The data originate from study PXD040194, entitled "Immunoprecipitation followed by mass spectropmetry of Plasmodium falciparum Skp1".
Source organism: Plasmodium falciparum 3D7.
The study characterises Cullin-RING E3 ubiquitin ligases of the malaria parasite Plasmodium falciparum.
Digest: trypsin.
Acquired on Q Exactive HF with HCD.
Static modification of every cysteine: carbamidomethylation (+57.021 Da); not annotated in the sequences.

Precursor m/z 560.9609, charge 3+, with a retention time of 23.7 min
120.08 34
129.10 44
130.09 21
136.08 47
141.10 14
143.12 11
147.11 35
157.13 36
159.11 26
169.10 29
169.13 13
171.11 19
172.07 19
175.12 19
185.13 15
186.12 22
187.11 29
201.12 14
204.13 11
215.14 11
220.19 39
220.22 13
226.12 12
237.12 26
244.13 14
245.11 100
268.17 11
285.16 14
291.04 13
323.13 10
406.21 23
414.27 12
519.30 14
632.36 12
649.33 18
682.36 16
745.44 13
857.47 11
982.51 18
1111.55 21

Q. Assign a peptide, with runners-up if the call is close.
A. LGNVSVEGDKYICVK
Match confidence: almost certain, 99%
Lower-ranked matches: n/a

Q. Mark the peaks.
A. 147.11 (y1+), 406.21 (y3+), 519.30 (y4+), 682.36 (y5+), 1111.55 (y9+), 649.33 (y11++), 171.11 (b2+), 285.16 (b3+), 129.10 (y1-H2O+), 130.09 (y1-NH3+), 143.12 (a2+), 136.08 (Y immonium)

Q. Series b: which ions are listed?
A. b2 and b3.

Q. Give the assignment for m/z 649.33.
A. Peak m/z 649.33 -> y11++: the last 11 residues (SVEGDKYICVK), charge 2+.